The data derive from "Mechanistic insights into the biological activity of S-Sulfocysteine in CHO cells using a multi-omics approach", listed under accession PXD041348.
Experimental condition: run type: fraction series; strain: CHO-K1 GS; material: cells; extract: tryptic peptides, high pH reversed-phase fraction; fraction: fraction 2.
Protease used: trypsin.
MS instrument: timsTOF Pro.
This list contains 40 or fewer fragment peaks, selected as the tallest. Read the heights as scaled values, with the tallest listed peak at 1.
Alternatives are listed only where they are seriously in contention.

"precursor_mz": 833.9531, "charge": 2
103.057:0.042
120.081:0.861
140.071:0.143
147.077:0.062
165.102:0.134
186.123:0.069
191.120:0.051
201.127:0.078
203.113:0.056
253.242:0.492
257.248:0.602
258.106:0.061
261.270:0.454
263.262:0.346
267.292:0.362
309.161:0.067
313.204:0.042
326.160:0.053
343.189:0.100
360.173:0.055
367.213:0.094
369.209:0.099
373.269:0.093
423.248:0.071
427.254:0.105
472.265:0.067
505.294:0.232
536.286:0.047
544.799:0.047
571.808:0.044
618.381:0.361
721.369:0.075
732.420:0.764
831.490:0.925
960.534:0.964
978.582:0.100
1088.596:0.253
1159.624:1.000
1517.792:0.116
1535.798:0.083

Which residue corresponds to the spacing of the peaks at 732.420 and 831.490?
The match is valine (V): gap 99.070, residue mass 99.068.

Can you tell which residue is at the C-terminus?
Leucine or isoleucine, written L/I.

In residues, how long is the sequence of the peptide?
12 amino acid residues.

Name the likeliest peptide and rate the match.
(tmtpro)-EAINVEQAFQTI
Probability: 0.99
Close rivals: none close

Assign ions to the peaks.
505.294: b2, 618.381: b3, 732.420: b4, 831.490: b5, 960.534: b6, 1088.596: b7, 1159.624: b8, 1535.798: b11, 1517.792: b11-H2O, 258.106: internal-EQ, 120.081: imm F

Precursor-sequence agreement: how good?
By calculation the m/z is 833.9522, which means an error of +1.1 ppm.

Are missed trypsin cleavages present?
Zero.